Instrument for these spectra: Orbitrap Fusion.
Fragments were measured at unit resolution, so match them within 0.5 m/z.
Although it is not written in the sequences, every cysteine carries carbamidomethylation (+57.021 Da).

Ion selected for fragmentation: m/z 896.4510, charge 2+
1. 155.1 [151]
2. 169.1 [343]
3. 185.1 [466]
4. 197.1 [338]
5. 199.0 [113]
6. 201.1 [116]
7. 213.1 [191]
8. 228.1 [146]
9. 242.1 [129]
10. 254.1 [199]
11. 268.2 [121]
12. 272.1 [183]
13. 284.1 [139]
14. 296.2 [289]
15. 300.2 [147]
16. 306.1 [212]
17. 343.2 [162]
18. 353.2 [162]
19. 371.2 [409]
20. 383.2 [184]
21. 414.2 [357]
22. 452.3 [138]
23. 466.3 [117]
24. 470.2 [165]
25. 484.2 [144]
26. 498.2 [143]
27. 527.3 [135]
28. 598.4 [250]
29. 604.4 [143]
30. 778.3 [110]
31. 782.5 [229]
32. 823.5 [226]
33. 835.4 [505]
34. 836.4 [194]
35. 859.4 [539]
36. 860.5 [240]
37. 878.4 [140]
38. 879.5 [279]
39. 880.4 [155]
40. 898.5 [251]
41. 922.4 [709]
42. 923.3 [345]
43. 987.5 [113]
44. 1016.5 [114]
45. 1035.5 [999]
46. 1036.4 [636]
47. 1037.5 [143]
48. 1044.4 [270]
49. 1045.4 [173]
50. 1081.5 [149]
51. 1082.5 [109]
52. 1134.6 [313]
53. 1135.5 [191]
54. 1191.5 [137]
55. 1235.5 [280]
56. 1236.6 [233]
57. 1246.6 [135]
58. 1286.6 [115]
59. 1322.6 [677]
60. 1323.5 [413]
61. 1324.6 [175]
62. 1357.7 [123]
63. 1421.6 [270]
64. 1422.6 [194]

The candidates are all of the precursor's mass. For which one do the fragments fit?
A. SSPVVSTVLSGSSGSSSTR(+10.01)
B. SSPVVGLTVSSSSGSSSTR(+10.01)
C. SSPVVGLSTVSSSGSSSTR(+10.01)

Which one? A, SSPVVSTVLSGSSGSSSTR(+10.01). Counting the matched b and y ions gives 13 for A, 9 for B and 9 for C.

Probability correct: 99%
Fragment assignments:
| m/z | ion |
|---|---|
| 185.1 | y1 |
| 604.4 | y6 |
| 778.3 | y8 |
| 835.4 | y9 |
| 922.4 | y10 |
| 1035.5 | y11 |
| 1134.6 | y12 |
| 1235.5 | y13 |
| 1322.6 | y14 |
| 1421.6 | y15 |
| 272.1 | b3 |
| 371.2 | b4 |
| 470.2 | b5 |
| 268.2 | y2-H2O |
| 254.1 | b3-H2O |
| 353.2 | b4-H2O |
| 452.3 | b5-H2O |
| 343.2 | a4 |
| 836.4 | y9 isotope |
| 923.3 | y10 isotope |
| 1036.4 | y11 isotope |
| 1135.5 | y12 isotope |
| 1236.6 | y13 isotope |
| 1323.5 | y14 isotope |
| 1422.6 | y15 isotope |